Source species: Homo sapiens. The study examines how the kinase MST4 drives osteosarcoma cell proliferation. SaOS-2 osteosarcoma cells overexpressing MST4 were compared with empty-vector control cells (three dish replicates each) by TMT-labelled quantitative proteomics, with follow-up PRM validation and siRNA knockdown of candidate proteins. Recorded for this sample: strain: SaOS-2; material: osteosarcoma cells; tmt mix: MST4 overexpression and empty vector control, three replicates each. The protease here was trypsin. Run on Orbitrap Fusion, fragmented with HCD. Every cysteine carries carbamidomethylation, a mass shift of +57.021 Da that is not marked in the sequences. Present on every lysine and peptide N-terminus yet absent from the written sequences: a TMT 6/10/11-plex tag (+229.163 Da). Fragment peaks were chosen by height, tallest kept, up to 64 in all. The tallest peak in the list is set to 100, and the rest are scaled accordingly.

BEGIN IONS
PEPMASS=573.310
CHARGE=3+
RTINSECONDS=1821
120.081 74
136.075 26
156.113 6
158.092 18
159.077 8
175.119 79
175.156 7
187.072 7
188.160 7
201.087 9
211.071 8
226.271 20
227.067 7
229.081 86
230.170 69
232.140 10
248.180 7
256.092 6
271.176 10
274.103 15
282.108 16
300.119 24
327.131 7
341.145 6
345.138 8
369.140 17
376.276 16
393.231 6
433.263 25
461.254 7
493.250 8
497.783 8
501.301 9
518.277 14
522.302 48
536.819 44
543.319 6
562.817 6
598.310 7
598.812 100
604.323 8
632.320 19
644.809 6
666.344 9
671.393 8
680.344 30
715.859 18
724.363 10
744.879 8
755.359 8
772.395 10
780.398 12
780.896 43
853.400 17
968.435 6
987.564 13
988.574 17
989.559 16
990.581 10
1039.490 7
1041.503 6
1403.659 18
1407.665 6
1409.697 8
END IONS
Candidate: YKDESDYALR (prob. 0.99)
Mods: only the fixed ones; Elemental formula: C71[13C]8H122N16[15N]2O24; Monoisotopic mass: 1716.9088 Da; Intensity explained: 41%; Bond coverage: 8 of 9; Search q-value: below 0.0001; Source protein: Protein SPT2 homolog (SPTY2D1, Q68D10); Measured neutral mass: 1716.908 Da; Order taken from the database: S5-D6
Peak labels: 175.119 (y1); 522.302 (y4); 724.363 (y6); 853.400 (y7); 968.435 (y8); 393.231 (b1); 433.263 (b3++); 497.783 (b4++); 598.812 (b6++); 680.344 (b7++); 715.859 (b8++); 772.395 (b9++); 158.092 (y1-NH3); 271.176 (y2-NH3); 136.075 (Imm-Y); 230.170 (intact tag)